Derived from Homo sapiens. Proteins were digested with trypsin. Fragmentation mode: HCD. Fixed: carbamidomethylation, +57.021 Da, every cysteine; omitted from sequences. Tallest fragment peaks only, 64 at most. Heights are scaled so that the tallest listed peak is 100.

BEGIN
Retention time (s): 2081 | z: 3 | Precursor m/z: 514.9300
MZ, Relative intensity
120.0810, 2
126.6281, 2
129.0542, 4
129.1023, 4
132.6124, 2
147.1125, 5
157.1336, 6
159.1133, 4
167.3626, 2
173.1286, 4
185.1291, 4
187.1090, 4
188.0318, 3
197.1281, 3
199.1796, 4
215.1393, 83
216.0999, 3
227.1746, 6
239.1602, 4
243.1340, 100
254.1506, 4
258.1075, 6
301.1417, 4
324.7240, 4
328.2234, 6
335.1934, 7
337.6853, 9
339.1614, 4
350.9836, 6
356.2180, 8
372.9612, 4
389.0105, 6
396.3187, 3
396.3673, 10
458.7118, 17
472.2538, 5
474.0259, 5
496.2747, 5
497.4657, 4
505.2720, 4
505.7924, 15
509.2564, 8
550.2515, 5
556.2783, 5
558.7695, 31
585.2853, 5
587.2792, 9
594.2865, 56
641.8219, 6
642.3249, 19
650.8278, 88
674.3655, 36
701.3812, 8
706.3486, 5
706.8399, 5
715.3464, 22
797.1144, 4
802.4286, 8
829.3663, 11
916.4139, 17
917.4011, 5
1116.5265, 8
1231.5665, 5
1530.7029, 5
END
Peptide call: LEIASLSNQDHTSK [firm, 99%]
Molecular formula: C64H107N19O25 | Monoisotopic mass: 1541.7686 Da | Precursor mass error: -0.2 ppm | Explained intensity: 68% | From protein: eIF-2-alpha kinase GCN2 (EIF2AK4, Q9P2K8) | Residues: 201-214 | Taxon: Homo sapiens | Order not shown by the fragments: L1-E2, S5-L6, S7-N8, T12-S13
Marked peaks: y1 (147.11); y3 (335.19); y4 (472.25); y5 (587.28); y6 (715.35); y8 (916.41); y8^2 (458.71); y10 (1116.53); y10^2 (558.77); y11^2 (594.29); y12^2 (650.83); b2 (243.13); b3 (356.22); y1-H2O (129.10); y10-NH3^2 (550.25); y11-H2O^2 (585.29); y12-H2O^2 (641.82); y13-H2O^2 (706.35); y13-NH3^2 (706.84); b5-H2O (496.27); a2 (215.14); a3 (328.22); precursor-NH3^3 (509.26); int(IA-CO) (157.13); int(IA) (185.13)